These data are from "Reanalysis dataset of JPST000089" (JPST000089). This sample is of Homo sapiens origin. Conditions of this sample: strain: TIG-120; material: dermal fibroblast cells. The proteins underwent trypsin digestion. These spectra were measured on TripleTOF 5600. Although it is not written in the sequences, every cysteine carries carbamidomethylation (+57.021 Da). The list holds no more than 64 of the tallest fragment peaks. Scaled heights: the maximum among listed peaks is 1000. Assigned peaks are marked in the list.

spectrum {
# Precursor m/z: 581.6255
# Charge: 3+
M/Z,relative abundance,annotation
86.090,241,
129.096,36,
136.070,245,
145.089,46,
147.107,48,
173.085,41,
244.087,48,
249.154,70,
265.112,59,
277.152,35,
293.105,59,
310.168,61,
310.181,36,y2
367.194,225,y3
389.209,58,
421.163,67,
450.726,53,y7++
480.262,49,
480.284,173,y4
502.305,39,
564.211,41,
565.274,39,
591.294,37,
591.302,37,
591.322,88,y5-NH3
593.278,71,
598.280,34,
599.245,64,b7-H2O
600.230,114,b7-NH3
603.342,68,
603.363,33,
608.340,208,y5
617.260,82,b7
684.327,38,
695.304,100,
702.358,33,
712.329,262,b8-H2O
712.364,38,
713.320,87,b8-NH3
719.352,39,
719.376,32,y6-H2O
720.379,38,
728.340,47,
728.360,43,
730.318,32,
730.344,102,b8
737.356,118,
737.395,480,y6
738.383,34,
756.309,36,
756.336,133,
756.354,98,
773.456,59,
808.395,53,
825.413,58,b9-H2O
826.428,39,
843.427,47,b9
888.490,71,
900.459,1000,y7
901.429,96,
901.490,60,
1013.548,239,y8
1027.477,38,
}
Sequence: TANEGGSLLYEQLGYK
Posterior probability: 0.99
Molecular formula: C77H119N19O27; Monoisotopic mass: 1741.8523 Da; Error: +1.4 ppm; Share of listed intensity explained: 54%; Bonds covered: 8 of 15; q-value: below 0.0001; Protein match: Sodium-coupled neutral amino acid symporter 2 (SLC38A2, Q96QD8); Location: 125-140; Organism: Homo sapiens; Stretches of unproven order: T1-S7, Y15-K16